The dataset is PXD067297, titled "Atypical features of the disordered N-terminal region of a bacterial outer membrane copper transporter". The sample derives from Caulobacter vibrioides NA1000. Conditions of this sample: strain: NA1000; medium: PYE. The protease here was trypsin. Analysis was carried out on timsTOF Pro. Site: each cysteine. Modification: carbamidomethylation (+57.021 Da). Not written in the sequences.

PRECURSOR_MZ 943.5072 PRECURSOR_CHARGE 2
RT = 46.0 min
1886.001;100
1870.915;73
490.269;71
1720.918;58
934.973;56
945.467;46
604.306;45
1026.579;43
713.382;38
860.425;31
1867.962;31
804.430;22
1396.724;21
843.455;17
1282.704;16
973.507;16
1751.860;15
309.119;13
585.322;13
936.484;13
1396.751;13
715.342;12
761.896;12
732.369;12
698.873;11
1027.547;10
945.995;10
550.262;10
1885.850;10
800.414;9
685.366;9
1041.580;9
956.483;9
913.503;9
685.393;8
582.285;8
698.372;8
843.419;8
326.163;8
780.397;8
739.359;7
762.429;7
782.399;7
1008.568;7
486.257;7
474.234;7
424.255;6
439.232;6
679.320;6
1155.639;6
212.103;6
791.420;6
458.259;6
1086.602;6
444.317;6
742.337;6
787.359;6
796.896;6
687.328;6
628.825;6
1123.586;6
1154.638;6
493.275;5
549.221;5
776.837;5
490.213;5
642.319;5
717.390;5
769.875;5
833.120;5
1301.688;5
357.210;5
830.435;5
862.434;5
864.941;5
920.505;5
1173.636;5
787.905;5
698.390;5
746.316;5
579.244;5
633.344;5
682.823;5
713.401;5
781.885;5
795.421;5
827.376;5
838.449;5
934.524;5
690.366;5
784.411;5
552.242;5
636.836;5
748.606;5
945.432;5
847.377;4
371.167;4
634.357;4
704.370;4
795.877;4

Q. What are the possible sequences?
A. LDKEVQSLIQQNPNLF
Match confidence: 99%

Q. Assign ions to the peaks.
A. 212.103 NP internal, 357.210 b(3), 371.167 QQN internal, 439.232 NPNL internal, 458.259 a(4), 486.257 b(4), 490.269 y(4), 585.322 b(5), 604.306 y(5), 633.344 b(11)-NH3++, 690.366 b(12)-NH3++, 698.873 b(12)++, 713.382 b(6), 715.342 y(6)-NH3, 732.369 y(6), 782.399 b(7)-H2O, 795.421 b(14)-H2O++, 800.414 b(7), 804.430 b(14)++, 860.425 y(7), 913.503 b(8), 934.973 parent-NH3++, 956.483 y(8)-NH3, 973.507 y(8), 1008.568 b(9)-H2O, 1026.579 b(9), 1086.602 y(9), 1154.638 b(10), 1155.639 b(10) isotope, 1173.636 y(10), 1282.704 b(11), 1301.688 y(11), 1396.751 b(12), 1720.918 b(15), 1886.001 parent

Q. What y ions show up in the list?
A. y4, y5, y6, y7, y8, y9, y10 and y11.

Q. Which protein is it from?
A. YnbE-like lipoprotein (CCNA_03666, A0A0H3CDP7), residues 46 to 61.